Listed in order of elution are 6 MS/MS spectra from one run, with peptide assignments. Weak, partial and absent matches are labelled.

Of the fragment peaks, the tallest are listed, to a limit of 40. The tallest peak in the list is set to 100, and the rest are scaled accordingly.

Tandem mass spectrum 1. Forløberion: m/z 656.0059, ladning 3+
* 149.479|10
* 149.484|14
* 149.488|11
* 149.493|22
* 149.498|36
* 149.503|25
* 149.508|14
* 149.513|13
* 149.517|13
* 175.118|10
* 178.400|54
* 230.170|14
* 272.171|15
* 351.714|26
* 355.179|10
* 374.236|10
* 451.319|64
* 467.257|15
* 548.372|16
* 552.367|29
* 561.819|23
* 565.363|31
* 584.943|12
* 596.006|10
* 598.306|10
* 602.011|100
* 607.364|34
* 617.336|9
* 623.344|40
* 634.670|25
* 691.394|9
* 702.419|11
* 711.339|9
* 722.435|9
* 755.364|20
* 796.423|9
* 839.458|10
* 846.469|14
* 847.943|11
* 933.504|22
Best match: [+304.2071]-S[+79.9663]TSM[+15.9949]LISSGHNK[+304.2071], low, 60%; alternatively [+304.2071]-STS[+79.9663]M[+15.9949]LISSGHNK[+304.2071], very low, 20%; alternatively [+304.2071]-ST[+79.9663]SM[+15.9949]LISSGHNK[+304.2071], very low, 10%
Labelled peaks for the leading candidate: y1 at 451.32 | precursor-H3PO4^3 at 623.34 | y2 at 565.36 | y3^2 at 351.71 | precursor-CH4SO^3 at 634.67 | y6 at 933.50 | y6^2 at 467.26 | y5 at 846.47 | y3 at 702.42

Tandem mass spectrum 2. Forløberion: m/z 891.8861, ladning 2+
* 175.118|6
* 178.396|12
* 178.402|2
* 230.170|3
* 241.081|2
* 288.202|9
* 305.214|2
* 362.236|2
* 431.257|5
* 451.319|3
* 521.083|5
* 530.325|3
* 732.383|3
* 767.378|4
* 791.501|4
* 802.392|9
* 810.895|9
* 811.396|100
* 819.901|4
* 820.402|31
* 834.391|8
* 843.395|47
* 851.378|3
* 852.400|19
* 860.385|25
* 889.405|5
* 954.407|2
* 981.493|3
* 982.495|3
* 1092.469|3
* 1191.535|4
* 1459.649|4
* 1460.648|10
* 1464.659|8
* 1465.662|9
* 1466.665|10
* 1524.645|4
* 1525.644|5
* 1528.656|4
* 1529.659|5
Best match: [+304.2071]-GS[+79.9663]VSDEEM[+15.9949]MELR, moderate, 80%; alternatively [+304.2071]-GSVS[+79.9663]DEEM[+15.9949]MELR, very low, 5%; alternatively [+304.2071]-GSVS[+79.9663]DEEMM[+15.9949]ELR, very low, 5%
Labelled peaks for the leading candidate: y2 at 288.20 | y1 at 175.12 | b2-H3PO4 at 431.26 | y7-CH4SO at 889.41 | b5-H3PO4 at 732.38 | b3-H3PO4 at 530.33 | tag ion at 305.21 | b1 at 362.24

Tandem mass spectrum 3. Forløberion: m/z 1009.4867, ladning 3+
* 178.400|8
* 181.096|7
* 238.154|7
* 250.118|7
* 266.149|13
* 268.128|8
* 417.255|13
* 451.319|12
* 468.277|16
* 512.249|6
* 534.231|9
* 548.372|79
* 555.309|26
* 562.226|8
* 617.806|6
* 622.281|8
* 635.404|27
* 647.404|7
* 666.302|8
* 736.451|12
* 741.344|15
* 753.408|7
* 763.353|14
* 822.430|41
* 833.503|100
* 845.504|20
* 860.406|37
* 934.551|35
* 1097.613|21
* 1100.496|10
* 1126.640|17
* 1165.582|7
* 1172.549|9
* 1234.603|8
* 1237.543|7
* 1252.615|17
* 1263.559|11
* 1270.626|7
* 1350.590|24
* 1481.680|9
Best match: [+304.2071]-YSPTS[+79.9663]PTYSPTS[+79.9663]PVYTPTSPK[+304.2071], low, 55%; alternatively [+304.2071]-YSPTS[+79.9663]PTYS[+79.9663]PTSPVYTPTSPK[+304.2071], very low, 20%; alternatively [+304.2071]-YSPTS[+79.9663]PT[+79.9663]YSPTSPVYTPTSPK[+304.2071], very low, 15%; alternatively [+304.2071]-YSPTS[+79.9663]PTYSPT[+79.9663]SPVYTPTSPK[+304.2071], very low, 5%
Labelled peaks for the leading candidate: y5 at 833.50 | y2 at 548.37 | b5-H3PO4 at 822.43 | y6 at 934.55 | y3 at 635.40 | b2 at 555.31 | b9-H2O at 1350.59 | y7 at 1097.61 | b1 at 468.28 | y5^2 at 417.26 | y1 at 451.32 | y4 at 736.45 | b8-H2O at 1263.56 | b7-H2O at 1100.50 | internal PTS[+79.9663]PV at 562.23 | b9-H3PO4 at 1270.63 | b4 at 753.41

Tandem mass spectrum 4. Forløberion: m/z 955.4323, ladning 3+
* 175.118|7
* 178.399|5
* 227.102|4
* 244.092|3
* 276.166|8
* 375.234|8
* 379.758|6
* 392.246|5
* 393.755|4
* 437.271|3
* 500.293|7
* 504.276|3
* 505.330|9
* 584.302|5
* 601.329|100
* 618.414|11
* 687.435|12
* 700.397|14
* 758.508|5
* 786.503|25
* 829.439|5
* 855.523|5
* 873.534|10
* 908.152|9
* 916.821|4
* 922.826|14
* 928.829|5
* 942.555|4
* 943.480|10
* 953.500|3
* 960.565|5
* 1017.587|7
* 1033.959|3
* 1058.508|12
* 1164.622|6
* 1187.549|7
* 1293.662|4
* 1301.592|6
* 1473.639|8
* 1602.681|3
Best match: [+304.2071]-SLLS[+79.9663]VSSGM[+15.9949]EGDNEDNEVPEVTR, very high, 98%
Precursor mass error: -0.2 ppm
Matched intensity: 80%
Labelled peaks: y5 at 601.33 | b5-H3PO4 at 786.50 | y6 at 700.40 | y9 at 1058.51 | b4-H3PO4 at 687.44 | b3 at 618.41 | b6-H3PO4 at 873.53 | y8 at 943.48 | b2 at 505.33 | y13 at 1473.64 | y2 at 276.17 | y3 at 375.23 | b8-H3PO4 at 1017.59 | y1 at 175.12 | y10 at 1187.55 | y11 at 1301.59 | b9-H3PO4 at 1164.62 | b7-H3PO4 at 960.57 | b1 at 392.25 | y5-NH3 at 584.30 | y7 at 829.44 | b10-H3PO4 at 1293.66 | internal PE at 227.10 | b6-H2O at 953.50 | internal NE at 244.09 | y4 at 504.28 | y14 at 1602.68

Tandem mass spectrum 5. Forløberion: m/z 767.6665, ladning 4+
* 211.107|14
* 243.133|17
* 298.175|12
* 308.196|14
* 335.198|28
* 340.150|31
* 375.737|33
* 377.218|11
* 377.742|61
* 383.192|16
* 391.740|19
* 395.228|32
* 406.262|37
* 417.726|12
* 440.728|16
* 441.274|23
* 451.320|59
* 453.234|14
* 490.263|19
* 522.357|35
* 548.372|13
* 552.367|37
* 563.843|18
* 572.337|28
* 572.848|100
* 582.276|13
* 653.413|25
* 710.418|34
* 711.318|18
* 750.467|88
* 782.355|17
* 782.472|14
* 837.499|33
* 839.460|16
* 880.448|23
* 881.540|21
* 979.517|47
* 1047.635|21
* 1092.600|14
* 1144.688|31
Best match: [+304.2071]-TPS[+79.9663]PLVLEGTIEQSSPPLSPTTK[+304.2071], very high, 98%
Precursor mass error: -0.6 ppm
Matched intensity: 63%
Labelled peaks: y8^2 at 572.85 | y4 at 750.47 | y1 at 451.32 | b6 at 979.52 | b1 at 406.26 | y2 at 552.37 | y5 at 837.50 | y4^2 at 375.74 | internal SPPL at 395.23 | y8 at 1144.69 | b3-H3PO4 at 572.34 | y3 at 653.41 | b5 at 880.45 | b6-H3PO4 at 881.54 | y7 at 1047.64 | y8-H2O^2 at 563.84 | internal LE at 243.13 | internal PPL at 308.20 | b7 at 1092.60 | b5-H3PO4 at 782.47 | internal PLS at 298.18

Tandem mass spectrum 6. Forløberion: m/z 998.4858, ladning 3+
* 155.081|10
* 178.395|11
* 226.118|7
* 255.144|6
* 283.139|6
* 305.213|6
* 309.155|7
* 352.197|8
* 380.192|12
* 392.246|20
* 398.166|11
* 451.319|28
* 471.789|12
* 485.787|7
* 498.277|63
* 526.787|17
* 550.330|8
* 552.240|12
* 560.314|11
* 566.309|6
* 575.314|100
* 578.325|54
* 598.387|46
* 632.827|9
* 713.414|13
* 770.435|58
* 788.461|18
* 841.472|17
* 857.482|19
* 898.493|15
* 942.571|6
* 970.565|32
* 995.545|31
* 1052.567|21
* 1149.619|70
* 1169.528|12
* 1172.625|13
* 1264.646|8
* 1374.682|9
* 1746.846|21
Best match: [+304.2071]-SWPLS[+79.9663]ISDSDSGLDPGPGAGDFK[+304.2071], high, 95%
Precursor mass error: +0.1 ppm
Matched intensity: 91%
Labelled peaks: y9^2 at 575.31 | y9 at 1149.62 | y7^2 at 498.28 | y4 at 770.44 | b2 at 578.33 | y2 at 598.39 | b6-H3PO4 at 970.57 | y7 at 995.55 | y1 at 451.32 | y8 at 1052.57 | b14-H3PO4 at 1746.85 | b1 at 392.25 | b5-H3PO4 at 857.48 | b4 at 788.46 | y8^2 at 526.79 | y5 at 841.47 | y6 at 898.49 | b8-H3PO4 at 1172.63 | y3 at 713.41 | internal PGPGA at 380.19 | b2-H2O at 560.31 | internal PGAGD at 398.17 | internal PG at 155.08 | b10-H3PO4 at 1374.68 | y10^2 at 632.83 | a2 at 550.33 | y10 at 1264.65 | internal PGPG at 309.16 | internal PGA at 226.12 | y9-H2O^2 at 566.31 | tag ion at 305.21 | internal GPGA at 283.14

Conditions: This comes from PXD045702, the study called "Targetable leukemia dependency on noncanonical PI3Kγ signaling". Origin (species): Homo sapiens. Urea lysis, reduction/alkylation, LysC/trypsin digestion, TMTpro-18plex labelling, Fe-NTA phosphopeptide enrichment (mini-phos), StageTip desalting; nanoLC on Accucore C18 column, Orbitrap Fusion Lumos with FAIMSpro, high-resolution MS2. Sample details: extract: phosphopeptide enrichment (Fe-NTA). The digesting enzyme was trypsin. Peptides were fragmented with HCD and the spectra were recorded on Orbitrap Fusion Lumos.